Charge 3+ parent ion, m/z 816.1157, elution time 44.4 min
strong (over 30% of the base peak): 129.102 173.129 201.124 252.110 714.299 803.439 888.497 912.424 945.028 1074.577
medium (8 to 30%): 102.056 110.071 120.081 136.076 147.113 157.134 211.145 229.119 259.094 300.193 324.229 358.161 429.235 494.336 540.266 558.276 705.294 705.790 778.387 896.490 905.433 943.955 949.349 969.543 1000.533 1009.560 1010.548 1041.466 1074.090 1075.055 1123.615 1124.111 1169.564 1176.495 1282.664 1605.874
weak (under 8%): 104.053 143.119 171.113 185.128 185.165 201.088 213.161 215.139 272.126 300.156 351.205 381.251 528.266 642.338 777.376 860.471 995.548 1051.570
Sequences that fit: {"SIVEEIGLPLILKEPSTSFSMR": "tentative", "SIVEELGLPLILKEPSTSFSMR": "tentative"}
These differ only by I and L, which have the same mass.
Measured neutral mass: 2445.325 Da
Marked peaks under the best match: [(173.129, "a2"), (803.439, "y14(2+)"), (201.124, "b2"), (888.497, "y16(2+)"), (912.424, "y8"), (945.028, "y17(2+)"), (1124.111, "y20(2+) isotope"), (1074.090, "y19(2+)"), (1009.560, "y18(2+)"), (1041.466, "y9"), (1169.564, "y10"), (1282.664, "y11"), (120.081, "imm(F)"), (229.119, "internal VE"), (358.161, "internal VEE"), (1123.615, "y20(2+)"), (1605.874, "y14"), (300.193, "b3"), (558.276, "b5"), (324.229, "internal LPL"), (102.056, "imm(E)"), (1000.533, "y18-H2O(2+)"), (259.094, "internal EE"), (429.235, "b4"), (540.266, "y4"), (211.145, "internal LP"), (381.251, "internal IGLP"), (185.165, "internal IV-CO"), (171.113, "internal IG"), (143.119, "internal IG-CO"), (104.053, "imm(M)"), (300.156, "internal EIG"), (213.161, "internal IV")]

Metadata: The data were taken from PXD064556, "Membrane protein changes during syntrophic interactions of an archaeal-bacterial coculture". The study's record names Nitratidesulfovibrio vulgaris str. Hildenborough and Methanococcus maripaludis S2. Proteolysis: trypsin. The mass spectrometer used was Orbitrap Exploris 480, with HCD as the fragmentation method.